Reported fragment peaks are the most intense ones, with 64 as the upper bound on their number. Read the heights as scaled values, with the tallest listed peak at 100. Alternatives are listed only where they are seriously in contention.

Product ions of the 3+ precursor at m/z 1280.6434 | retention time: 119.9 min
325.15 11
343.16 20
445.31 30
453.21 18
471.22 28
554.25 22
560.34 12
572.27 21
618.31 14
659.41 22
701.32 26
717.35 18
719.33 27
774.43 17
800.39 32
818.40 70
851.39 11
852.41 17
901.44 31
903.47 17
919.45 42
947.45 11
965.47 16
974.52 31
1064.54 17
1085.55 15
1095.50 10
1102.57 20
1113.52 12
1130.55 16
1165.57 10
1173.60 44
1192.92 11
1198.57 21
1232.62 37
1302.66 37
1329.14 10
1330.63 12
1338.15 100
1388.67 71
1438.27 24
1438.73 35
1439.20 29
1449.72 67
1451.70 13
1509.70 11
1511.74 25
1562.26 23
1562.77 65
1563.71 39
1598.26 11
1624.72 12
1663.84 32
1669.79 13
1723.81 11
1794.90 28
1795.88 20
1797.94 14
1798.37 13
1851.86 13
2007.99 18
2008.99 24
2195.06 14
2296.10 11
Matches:
1) FVPSASGATFVTPNPATGETLMTLFEAQAEDVDKAVK, high
Mods: none | Formula: C171H267N41O57S | Calculated mass: 3838.8975 Da | Explained intensity: 63% | Bonds covered: 23 of 36 | Protein's organism: Bacillus atrophaeus
Fragment matches:
1338.15	y25^2
1388.67	y26^2
818.40	b9
1449.72	y13
1562.77	y14
1173.60	y11
1302.66	y12
1232.62	y23^2
800.39	b9-H2O
1663.84	y15
974.52	y9
445.31	y4
1794.90	y16
471.22	internal PSASGA
1511.74	y28^2
2008.99	y18
1562.26	y29^2
659.41	y6
343.16	internal PSAS
1102.57	y10
717.35	b8
903.47	y8
1064.54	b11
774.43	y7
965.47	b10
1085.55	y10-NH3
2195.06	y20
1669.79	y32^2
560.34	y5
947.45	b10-H2O
2296.10	y21
1165.57	b12
1329.14	y25-H2O^2

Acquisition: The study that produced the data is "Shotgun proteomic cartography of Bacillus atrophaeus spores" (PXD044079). Biological source: Bacillus atrophaeus ATCC 9372. Digestion of the proteins employed trypsin. The mass spectrometer was Q Exactive HF.